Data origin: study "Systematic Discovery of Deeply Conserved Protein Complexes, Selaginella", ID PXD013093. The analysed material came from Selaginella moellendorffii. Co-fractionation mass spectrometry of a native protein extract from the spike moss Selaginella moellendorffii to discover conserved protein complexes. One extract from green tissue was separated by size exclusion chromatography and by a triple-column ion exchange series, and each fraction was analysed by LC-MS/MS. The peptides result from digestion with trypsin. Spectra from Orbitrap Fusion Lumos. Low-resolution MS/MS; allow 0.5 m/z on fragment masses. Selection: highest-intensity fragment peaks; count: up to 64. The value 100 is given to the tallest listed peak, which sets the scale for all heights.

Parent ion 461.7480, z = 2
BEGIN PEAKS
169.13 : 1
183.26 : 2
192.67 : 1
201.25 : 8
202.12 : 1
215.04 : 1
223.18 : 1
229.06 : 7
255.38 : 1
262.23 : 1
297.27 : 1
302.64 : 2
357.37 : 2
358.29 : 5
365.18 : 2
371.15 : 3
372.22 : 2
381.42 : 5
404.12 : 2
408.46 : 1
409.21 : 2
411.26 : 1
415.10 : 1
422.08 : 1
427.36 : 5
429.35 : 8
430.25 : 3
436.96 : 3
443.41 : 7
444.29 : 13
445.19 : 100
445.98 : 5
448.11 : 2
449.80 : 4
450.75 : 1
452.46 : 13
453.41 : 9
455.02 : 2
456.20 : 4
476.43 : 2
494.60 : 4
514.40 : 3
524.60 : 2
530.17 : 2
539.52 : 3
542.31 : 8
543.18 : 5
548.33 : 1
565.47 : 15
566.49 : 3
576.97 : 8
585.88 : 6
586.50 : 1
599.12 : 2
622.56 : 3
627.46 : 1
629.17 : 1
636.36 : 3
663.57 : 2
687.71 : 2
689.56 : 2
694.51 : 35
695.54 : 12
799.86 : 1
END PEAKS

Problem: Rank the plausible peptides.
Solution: DLEAIFSK
Estimated confidence: confident

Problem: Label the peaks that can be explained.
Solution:
ion	m/z
y3+	381.42
y4+	494.60
y5+	565.47
y6+	694.51
b2+	229.06
b3+	358.29
b4+	429.35
b5+	542.31
a2+	201.25
a5+	514.40
y5+ iso1	566.49
y6+ iso1	695.54

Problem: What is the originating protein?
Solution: CCHC-type domain-containing protein (SELMODRAFT_415978, D8RXP6), residues 24 to 31 (not unique: other genes encoding it, 1).